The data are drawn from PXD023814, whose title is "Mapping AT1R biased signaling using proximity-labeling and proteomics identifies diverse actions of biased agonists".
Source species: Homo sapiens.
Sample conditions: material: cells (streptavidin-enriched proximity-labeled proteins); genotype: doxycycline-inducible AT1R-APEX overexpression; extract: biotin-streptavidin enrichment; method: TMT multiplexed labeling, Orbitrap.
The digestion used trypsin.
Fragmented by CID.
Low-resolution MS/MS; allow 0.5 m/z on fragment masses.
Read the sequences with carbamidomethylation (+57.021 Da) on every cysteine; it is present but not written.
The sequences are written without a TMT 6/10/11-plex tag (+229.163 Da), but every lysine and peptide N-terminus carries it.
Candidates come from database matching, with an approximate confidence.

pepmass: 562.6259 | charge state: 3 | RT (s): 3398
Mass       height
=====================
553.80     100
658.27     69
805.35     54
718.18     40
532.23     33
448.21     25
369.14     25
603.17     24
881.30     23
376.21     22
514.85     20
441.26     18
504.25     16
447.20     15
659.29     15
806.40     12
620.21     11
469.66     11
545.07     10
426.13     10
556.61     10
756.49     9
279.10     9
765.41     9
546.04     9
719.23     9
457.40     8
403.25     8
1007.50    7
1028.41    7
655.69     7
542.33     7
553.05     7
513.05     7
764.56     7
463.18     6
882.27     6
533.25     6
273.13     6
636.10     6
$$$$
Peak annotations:
mz,ion
369.14,y3
532.23,y4
603.17,y5
718.18,y6
881.30,y7
441.26,y7(2+)
1028.41,y8
514.85,y8(2+)
620.21,y10(2+)
448.21,b2
545.07,b3
658.27,b4
805.35,b5
403.25,b5(2+)
542.33,b7(2+)
756.49,b11(2+)
273.13,a1
556.61,p-H2O(3+)
719.23,y6+i
806.40,b5+i
882.27,y7+i
Best match: AFPLFYDAYGHR
Confidence in the match: 99%
Modifications: only the fixed ones
Elemental formula: C79[13C]4H113N18[15N]O19
Error: -0.4 ppm
Explained intensity: 61%
Bond coverage: 9 of 11
Organism: Homo sapiens
Observed mass: 1684.856 Da
Residues the ladder does not order: A1-F2, G10-H11